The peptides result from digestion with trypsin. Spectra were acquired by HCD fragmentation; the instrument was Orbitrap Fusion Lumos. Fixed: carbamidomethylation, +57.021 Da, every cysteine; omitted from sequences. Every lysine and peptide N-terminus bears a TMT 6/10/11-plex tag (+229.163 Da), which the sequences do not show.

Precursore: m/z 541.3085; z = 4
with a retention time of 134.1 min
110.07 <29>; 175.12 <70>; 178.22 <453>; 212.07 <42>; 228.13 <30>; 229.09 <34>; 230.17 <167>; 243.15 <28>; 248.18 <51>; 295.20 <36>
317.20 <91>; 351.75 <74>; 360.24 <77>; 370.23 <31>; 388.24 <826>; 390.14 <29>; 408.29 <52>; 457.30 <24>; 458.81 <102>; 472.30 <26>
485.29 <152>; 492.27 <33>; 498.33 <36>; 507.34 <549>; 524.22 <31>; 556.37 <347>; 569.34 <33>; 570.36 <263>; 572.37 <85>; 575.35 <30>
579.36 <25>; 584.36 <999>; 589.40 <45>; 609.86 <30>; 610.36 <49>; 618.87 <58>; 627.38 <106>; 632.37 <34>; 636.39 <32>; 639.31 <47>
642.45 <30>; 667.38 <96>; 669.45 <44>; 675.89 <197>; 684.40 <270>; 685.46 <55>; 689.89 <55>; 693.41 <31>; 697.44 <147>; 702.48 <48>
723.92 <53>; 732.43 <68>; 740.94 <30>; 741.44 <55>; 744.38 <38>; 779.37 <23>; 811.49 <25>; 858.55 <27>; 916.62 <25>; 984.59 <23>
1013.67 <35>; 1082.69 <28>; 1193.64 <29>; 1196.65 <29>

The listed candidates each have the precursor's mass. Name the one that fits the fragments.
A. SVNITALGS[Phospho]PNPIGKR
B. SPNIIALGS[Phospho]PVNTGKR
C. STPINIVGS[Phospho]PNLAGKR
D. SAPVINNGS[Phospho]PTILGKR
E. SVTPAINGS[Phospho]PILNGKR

Option D: SAPVINNGS[Phospho]PTILGKR. b and y ions with a match: 7 for A, 4 for B, 4 for C, 16 for D and 5 for E.

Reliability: 0.99
Fragment assignments: 175.12 = y1 | 589.40 = y3 | 295.20 = y3^2 | 702.48 = y4 | 351.75 = y4^2 | 408.29 = y5^2 | 916.62 = y6 | 458.81 = y6^2 | 1013.67 = y7 | 507.34 = y7^2 | 317.20 = b1 | 388.24 = b2 | 485.29 = b3 | 584.36 = b4 | 697.44 = b5 | 811.49 = b6 | 572.37 = y3-NH3 | 685.46 = y4-NH3 | 498.33 = y7-H2O^2 | 1082.69 = y8-H3PO4 | 570.36 = y9-H3PO4^2 | 627.38 = y10-H3PO4^2 | 684.40 = y11-H3PO4^2 | 740.94 = y12-H3PO4^2 | 370.23 = b2-H2O | 360.24 = a2 | 457.30 = a3 | 556.37 = a4 | 669.45 = a5 | 228.13 = int IN | 229.09 = int NN | 230.17 = cleaved tag